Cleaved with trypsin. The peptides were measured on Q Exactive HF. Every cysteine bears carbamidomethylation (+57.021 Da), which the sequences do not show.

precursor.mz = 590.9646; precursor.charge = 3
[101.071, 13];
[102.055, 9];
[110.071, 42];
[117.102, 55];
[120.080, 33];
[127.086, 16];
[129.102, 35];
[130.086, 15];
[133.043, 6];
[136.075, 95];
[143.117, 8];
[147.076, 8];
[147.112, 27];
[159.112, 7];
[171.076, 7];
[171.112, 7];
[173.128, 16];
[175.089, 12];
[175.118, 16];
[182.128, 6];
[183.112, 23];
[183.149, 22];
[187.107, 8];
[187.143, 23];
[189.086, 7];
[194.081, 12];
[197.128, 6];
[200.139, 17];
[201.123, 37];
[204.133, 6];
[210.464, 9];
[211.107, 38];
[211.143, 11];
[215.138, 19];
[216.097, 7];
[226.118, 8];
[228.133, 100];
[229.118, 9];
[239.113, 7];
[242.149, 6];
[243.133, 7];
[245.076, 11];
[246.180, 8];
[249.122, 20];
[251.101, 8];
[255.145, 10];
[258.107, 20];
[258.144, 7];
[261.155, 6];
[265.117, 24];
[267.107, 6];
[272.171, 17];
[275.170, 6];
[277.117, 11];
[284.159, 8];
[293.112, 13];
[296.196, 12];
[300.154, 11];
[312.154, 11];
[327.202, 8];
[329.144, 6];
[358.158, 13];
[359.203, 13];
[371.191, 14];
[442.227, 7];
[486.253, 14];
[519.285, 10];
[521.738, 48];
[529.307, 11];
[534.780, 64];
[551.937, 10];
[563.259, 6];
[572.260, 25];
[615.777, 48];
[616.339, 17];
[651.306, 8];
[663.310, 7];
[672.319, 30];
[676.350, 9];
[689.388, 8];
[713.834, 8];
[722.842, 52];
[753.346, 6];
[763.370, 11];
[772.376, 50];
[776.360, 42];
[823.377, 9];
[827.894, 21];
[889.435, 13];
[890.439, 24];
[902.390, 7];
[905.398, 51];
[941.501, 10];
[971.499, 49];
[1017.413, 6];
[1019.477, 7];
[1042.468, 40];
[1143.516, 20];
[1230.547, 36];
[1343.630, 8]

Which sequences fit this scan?
VQVTLSTHECSGLSPR - 99%

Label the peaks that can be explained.
m/z 228.133: b2
m/z 722.842: y13^2
m/z 772.376: y14^2
m/z 615.777: y11^2
m/z 521.738: y9^2
m/z 110.071: imm H
m/z 1042.468: y9
m/z 211.107: b2-NH3
m/z 201.123: internal-VT
m/z 1230.547: y11
m/z 672.319: y12^2
m/z 572.260: y10^2
m/z 187.143: internal-TL-CO
m/z 183.112: internal-VT-H2O
m/z 827.894: y15-NH3^2
m/z 1143.516: y10
m/z 215.138: internal-TL
m/z 272.171: y2
m/z 616.339: y6
m/z 200.139: a2
m/z 173.128: internal-VT-CO
m/z 175.118: y1
m/z 101.071: imm Q
m/z 359.203: y3
m/z 763.370: y14-H2O^2
m/z 529.307: y5
m/z 255.145: y2-NH3
m/z 102.055: imm E
m/z 1343.630: y12
m/z 327.202: b3
m/z 713.834: y13-H2O^2
m/z 143.117: internal-GL-CO
m/z 258.144: internal-SGL
m/z 239.113: internal-TH
m/z 189.086: internal-ST
m/z 171.112: internal-GL
m/z 171.076: internal-ST-H2O
m/z 663.310: y12-H2O^2
m/z 267.107: internal-HE
m/z 563.259: y10-H2O^2
m/z 197.128: internal-TL-H2O
m/z 133.043: imm C(cam)